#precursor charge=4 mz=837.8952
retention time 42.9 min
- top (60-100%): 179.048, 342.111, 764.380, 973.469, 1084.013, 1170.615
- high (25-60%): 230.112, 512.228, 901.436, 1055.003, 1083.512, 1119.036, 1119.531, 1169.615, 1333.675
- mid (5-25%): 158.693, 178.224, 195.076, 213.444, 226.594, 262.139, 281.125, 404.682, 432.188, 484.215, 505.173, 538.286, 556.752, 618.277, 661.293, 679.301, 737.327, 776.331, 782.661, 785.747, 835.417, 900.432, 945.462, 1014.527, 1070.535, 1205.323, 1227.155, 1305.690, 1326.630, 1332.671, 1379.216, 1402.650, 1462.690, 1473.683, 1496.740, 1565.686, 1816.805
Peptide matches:
1. TQGGYATFGTGAAGYGAQQVHAQQYAPEYLDK, probability 90%
Chemical formula: C149H214N40O49 | Calculated monoisotopic mass: 3347.5483 Da | Precursor mass error: +1.0 ppm | Intensity explained: 42% | Backbone bonds with an ion: 11 of 31 | Source protein: Conserved transmembrane protein (MSMEI_5136, I7FJS4) | Protein's organism: Mycolicibacterium smegmatis
Annotation: 262.139 [y2], 538.286 [y4], 764.380 [y6], 835.417 [y7], 1462.690 [y12], 973.469 [y17^2+], 1055.003 [y18^2+], 1083.512 [y19^2+], 1119.036 [y20^2+], 230.112 [b2], 679.301 [b7], 900.432 [y15-18^2+], 1326.630 [y25-18^2+], 661.293 [b7-18], 618.277 [internal PEYLD], 1084.013 [y19^2+ isotope], 1119.531 [y20^2+ isotope]

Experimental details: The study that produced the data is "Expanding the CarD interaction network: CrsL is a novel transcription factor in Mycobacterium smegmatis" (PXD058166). The sample was sourced from Mycolicibacterium smegmatis. Enzyme: trypsin. Mass spectrometer: Orbitrap Fusion Lumos. Fragmentation method: HCD.